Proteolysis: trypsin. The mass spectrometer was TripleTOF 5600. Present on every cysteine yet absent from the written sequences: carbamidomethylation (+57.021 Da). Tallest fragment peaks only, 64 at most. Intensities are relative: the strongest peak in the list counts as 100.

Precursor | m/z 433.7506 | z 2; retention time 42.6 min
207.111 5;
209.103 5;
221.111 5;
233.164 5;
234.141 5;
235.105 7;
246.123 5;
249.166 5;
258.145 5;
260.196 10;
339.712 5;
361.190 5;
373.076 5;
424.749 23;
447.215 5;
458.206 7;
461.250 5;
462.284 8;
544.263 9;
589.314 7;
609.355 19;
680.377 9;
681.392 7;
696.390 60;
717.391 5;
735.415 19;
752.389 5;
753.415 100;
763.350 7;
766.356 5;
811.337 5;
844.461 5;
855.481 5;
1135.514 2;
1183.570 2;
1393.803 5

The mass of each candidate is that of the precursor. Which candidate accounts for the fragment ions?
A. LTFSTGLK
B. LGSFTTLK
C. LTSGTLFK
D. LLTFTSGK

LGSFTTLK, option B.

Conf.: 0.99
Ion assignments:
mz,ion
207.111,int(SF-CO)
235.105,int(SF)
258.145,b3
260.196,y2
424.749,prec-H2O(2+)
462.284,y4
609.355,y5
696.390,y6
735.415,y7-H2O
753.415,y7